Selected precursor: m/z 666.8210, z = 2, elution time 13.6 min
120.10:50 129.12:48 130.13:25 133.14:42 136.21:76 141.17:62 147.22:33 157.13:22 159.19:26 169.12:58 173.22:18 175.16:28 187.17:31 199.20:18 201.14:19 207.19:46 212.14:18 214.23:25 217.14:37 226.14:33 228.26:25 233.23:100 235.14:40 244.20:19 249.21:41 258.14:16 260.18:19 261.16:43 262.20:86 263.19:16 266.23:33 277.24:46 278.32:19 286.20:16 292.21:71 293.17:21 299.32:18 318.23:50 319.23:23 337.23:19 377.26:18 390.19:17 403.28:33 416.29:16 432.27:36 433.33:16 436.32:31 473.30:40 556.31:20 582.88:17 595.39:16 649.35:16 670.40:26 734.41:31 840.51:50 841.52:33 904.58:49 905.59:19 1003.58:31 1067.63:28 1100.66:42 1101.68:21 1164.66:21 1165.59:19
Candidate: PAPYGINM[+15.9949]GPSGR - confident
PTMs: oxidation on M8
Chemical formula: C57H89N17O18S
Calculated monoisotopic mass: 1331.6292 Da
Precursor mass error: -1.3 ppm
Protein match: Heterogeneous nuclear ribonucleoprotein A1, A2/B1 homolog isoform X1 (552027, A0A7M7GPH2)
Taxon: Apis mellifera
Measured neutral mass: 1331.627 Da
Order not shown by the fragments: P1-A2, G5-I6, N7-M8, P10-G12
Ion assignments:
| m/z | ion |
|---|---|
| 136.21 | imm(Y) |
| 141.17 | a2 |
| 169.12 | b2 |
| 904.58 | y9 |
| 473.30 | y5 |
| 266.23 | b3 |
| 734.41 | y7 |
| 1067.63 | y10 |
| 175.16 | y1 |
| 214.23 | y2-H2O |
| 157.13 | y1-H2O |
| 1164.66 | y11 |
| 1165.59 | y11 iso1 |
| 905.59 | y9 iso1 |
| 582.88 | y11 2+ |
| 416.29 | y4 |

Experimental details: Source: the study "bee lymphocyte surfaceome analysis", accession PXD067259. Taxonomy: Apis mellifera. The sample: material: hemocytes; extract: cell-surface tryptic shaving peptides. The digest was prepared with trypsin. For these measurements the instrument was Orbitrap Exploris 240 and fragmentation was done by HCD. Low-resolution MS/MS; allow 0.5 m/z on fragment masses.